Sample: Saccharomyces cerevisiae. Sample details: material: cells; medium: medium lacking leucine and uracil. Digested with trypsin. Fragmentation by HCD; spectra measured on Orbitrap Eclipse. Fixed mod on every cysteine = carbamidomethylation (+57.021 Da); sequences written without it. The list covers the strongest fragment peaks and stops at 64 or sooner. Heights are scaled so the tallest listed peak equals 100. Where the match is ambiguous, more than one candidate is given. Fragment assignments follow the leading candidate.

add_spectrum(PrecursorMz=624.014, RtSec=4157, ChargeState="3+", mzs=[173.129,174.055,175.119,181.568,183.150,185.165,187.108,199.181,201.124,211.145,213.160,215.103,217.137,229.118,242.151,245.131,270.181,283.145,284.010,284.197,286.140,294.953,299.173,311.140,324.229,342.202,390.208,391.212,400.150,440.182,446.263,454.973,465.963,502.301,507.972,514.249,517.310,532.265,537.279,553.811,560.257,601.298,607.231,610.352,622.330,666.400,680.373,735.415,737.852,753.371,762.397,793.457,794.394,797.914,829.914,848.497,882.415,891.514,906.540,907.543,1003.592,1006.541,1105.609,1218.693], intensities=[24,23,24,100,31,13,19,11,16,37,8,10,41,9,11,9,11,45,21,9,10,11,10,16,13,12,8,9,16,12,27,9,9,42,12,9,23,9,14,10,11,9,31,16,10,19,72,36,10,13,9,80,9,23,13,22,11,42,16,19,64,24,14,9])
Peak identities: 175.12 y1 | 666.40 y5 | 891.51 y7 | 446.26 y7++ | 1006.54 y8 | 1105.61 y9 | 1218.69 y10 | 311.14 b2 | 440.18 b3 | 283.15 a2
Proposed peptide: YFEVILVDPQHK[+42.0106]AIR, probability 99%
Modifications: acetylation on K12; Cleavages seen: 8 of 14; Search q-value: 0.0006; Order not shown by the fragments: Y1-F2, V4-I5, P9-Q10, H11-I14